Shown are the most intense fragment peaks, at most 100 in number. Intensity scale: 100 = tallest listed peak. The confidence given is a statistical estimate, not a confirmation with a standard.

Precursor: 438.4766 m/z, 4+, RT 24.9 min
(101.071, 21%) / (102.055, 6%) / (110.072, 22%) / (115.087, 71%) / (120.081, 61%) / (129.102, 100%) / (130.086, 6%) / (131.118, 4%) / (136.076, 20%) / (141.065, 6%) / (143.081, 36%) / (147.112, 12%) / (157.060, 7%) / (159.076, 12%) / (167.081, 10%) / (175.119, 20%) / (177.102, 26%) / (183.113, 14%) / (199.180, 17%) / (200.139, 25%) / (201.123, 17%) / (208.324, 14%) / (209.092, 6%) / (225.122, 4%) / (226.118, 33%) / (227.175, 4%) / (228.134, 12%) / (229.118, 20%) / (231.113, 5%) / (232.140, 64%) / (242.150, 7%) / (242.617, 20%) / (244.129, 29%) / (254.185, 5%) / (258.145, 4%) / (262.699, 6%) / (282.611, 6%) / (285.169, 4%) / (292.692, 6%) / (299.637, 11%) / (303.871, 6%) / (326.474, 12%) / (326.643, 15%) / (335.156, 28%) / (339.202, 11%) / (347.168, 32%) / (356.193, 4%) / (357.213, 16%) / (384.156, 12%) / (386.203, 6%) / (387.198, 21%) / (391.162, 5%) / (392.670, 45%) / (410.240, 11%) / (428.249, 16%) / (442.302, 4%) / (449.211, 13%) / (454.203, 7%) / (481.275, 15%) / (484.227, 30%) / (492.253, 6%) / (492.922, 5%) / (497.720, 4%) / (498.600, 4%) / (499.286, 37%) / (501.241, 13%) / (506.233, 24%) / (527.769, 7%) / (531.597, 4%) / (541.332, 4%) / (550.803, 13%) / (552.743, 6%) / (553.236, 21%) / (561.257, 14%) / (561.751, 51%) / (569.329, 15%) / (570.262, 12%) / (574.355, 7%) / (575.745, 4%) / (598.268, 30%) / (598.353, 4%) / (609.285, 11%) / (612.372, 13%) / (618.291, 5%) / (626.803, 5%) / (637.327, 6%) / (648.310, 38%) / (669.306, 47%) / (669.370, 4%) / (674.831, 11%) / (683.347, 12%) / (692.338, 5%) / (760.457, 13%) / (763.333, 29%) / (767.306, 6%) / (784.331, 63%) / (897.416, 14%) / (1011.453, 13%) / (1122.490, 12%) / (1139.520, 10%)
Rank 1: AADKLIQNLDANHDGR (near certain)
Chemical formula: C72H119N25O26 | Bond coverage: 14 of 15 | Taxon: Homo sapiens | Observed mass: 1749.877 Da | Order not fixed by the main ion series: none
Fragment assignments: 175.119 (y1); 232.140 (y2); 347.168 (y3); 484.227 (y4); 242.617 (y4++); 598.268 (y5); 299.637 (y5++); 669.306 (y6); 335.156 (y6++); 784.331 (y7); 392.670 (y7++); 897.416 (y8); 449.211 (y8++); 1011.453 (y9); 506.233 (y9++); 1139.520 (y10); 570.262 (y10++); 626.803 (y11++); 683.347 (y12++); 498.600 (y13+++); 143.081 (b2); 386.203 (b4); 499.286 (b5); 612.372 (b6); 326.643 (y6-NH3++); 767.306 (y7-NH3); 384.156 (y7-NH3++); 497.720 (y9-NH3++); 1122.490 (y10-NH3); 561.257 (y10-H2O++); 561.751 (y10-NH3++); 618.291 (y11-NH3++); 674.831 (y12-NH3++); 481.275 (b5-H2O); 115.087 (a2); 199.180 (int LI-CO); 200.139 (int NL-CO); 201.123 (int LD-CO); 227.175 (int LI); 228.134 (int NL); 229.118 (int LD); 242.150 (int IQ); 244.129 (int DK); 356.193 (int IQN); 357.213 (int DKL); 428.249 (int ADKL); 101.071 (Q immonium); 110.072 (H immonium)

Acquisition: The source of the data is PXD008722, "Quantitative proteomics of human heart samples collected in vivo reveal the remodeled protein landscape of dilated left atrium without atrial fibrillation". The biological source of the sample is Homo sapiens. The sample: material: right atrium biopsy; clinical group: mitral valve regurgitation; fraction: 7. The protease used was trypsin. The measurements used Q Exactive as the mass spectrometer and HCD for fragmentation.